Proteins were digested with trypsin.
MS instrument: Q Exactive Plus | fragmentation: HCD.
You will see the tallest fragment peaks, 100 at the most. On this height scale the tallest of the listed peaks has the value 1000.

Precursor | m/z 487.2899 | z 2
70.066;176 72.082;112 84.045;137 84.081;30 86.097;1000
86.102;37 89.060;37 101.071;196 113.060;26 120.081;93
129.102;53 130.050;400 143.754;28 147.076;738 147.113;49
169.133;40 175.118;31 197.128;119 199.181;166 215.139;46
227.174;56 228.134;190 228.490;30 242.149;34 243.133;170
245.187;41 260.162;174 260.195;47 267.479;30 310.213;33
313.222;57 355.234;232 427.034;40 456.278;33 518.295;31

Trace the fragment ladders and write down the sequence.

Precursor m/z 487.2899 at 2+ works out to 972.565 Da neutral mass.

y series (read from the C-terminus; start 19.018, water plus a proton):
y1 147.076: +128.058 = Q
y2 260.162: +113.086 = L/I
y4 456.278: +196.116 = a gap that fits P + V (order open)
Spacing between the final y ion and MH+: 517.29 = a stretch of undetermined residues

In the b series, reading runs from the N-terminus and begins at a proton (1.007):
b2 227.174: +226.167 = tentatively L/I + L/I
b3 355.234: +128.060 = Q
b4 518.295: +163.061 = Y

The steps fix [226.167 Da]QY[196.116 Da]LQ, where a mass stands for residues that they leave open. Read L as L or I.

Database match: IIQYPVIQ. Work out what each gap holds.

226.167 = II (calculated 226.168)
196.116 = PV (calculated 196.121)
Total: 972.564 Da calculated, 972.565 Da from the precursor.

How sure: 95%
Fragment matches: y1 147.08, y2 260.16, y4 456.28, b2 227.17, b3 355.23, b4 518.30, y1-NH3 130.05, y2-H2O 242.15, y2-NH3 243.13, a2 199.18, internal-PV-CO 169.13, internal-PV 197.13, internal-PVI 310.21, immonium P 70.07, immonium V 72.08, immonium Q-NH3 84.05, immonium L/I 86.10, immonium Q 101.07